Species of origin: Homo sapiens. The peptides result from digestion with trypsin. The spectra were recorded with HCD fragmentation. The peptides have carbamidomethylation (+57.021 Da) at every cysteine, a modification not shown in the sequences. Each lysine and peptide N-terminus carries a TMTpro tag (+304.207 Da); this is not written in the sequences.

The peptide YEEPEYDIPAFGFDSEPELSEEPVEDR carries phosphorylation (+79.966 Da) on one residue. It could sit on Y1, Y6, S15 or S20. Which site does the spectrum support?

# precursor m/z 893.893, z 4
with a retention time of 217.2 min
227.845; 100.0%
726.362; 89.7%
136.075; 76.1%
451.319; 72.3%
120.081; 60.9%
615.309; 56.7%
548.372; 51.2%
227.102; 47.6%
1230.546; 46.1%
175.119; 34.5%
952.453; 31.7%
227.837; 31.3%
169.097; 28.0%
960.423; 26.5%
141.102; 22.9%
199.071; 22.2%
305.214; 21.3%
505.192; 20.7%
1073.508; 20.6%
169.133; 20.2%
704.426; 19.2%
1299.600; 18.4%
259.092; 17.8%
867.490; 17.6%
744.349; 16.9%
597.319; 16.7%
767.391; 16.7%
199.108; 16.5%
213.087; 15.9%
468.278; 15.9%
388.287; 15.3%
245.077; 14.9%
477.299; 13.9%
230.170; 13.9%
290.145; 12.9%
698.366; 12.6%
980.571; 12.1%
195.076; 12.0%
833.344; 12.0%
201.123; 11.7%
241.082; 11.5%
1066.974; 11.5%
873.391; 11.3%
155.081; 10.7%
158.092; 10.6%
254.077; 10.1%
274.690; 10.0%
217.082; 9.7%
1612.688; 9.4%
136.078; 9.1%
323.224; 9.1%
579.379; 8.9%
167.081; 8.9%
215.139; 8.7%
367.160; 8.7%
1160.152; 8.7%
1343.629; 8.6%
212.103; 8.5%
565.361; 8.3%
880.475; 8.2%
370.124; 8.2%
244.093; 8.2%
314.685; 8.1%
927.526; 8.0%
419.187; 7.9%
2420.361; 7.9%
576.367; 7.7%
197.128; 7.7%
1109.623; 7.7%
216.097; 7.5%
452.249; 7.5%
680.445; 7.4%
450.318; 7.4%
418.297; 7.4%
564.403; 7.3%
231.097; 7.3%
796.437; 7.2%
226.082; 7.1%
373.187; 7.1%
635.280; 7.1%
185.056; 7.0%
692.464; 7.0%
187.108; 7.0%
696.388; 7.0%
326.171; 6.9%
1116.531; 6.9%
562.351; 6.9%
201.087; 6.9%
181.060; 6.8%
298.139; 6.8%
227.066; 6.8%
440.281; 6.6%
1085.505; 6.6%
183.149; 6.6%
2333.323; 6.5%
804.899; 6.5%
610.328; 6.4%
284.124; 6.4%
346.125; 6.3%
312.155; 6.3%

Modified at S15: YEEPEYDIPAFGFDS(ph)EPELSEEPVEDR. Judged by y8 at 960.423, y9 at 1073.508 and y11 at 1299.600, the fit is to S15 and not to S20. Looking at b7 at 1230.546 and b8 at 1343.629, the match is with S15, not with Y6. Fits S15, not Y1: b3 at 726.362, b5 at 952.453 and b7 at 1230.546.

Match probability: 0.99
Fragment assignments: imm(F) 120.081, imm(Y) 136.075, y1-NH3 158.092, y1 175.119, y2 290.145, tag ion 305.214, int(DIP) 326.171, int(SEE) 346.125, int(PAFG) 373.187, y3 419.187, a1 440.281, b1 468.278, int(PEYD) 505.192, b2 597.319, y5 615.309, int(PAFGFD) 635.280, a3 698.366, b3 726.362, y6 744.349, y7 873.391, b5 952.453, y8 960.423, y9 1073.508, b7 1230.546, y11 1299.600, b8 1343.629, y14-H3PO4 1612.688